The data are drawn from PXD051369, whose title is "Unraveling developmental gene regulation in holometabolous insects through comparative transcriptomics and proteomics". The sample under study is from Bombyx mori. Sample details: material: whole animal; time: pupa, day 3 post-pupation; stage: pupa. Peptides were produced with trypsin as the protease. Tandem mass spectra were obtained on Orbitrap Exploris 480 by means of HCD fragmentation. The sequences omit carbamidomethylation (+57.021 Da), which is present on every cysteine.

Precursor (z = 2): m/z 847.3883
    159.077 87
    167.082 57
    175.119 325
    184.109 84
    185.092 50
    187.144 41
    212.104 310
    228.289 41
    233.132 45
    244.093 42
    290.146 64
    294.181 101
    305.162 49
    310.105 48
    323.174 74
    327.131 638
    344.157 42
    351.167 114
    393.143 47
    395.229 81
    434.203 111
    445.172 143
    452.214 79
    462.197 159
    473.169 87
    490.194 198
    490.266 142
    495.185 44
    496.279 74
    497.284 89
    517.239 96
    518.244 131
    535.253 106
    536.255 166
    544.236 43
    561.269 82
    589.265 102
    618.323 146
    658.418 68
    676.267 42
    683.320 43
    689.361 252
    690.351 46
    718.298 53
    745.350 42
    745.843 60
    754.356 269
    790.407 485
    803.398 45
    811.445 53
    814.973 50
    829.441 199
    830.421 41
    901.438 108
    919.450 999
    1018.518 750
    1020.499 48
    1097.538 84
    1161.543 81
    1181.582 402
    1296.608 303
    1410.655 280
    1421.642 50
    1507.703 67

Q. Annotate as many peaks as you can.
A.
175.119  y1 +R
290.146  y2 +D
490.266  y4 +SL
618.323  y5 +Q
689.361  y6 +A
790.407  y7 +T
919.450  y8 +E
1018.518  y9 +V
1181.582  y10 +Y
1296.608  y11 +D
1410.655  y12 +N
1507.703  y13 +P
754.356  y13^2+
901.438  y8-H2O
745.350  y13-H2O^2+
745.843  y13-NH3^2+
495.185  b5-H2O
159.077  a2
184.109  internal PN-CO
212.104  internal PN
327.131  internal PND
393.143  internal NDY
490.194  internal PNDY
589.265  internal PNDYV

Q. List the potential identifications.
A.
1. DAPNDYVETAQSLDR 0.99

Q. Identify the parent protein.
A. Nesprin-1 (A0A8R2LZE5), residues 2247 to 2261 (not unique: other genes encoding it, 8).

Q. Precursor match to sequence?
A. Error +1.7 ppm vs. calculated m/z 847.3868.

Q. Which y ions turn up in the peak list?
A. y1, y2, y4, y5, y6, y7, y8, y9, y10, y11, y12 and y13.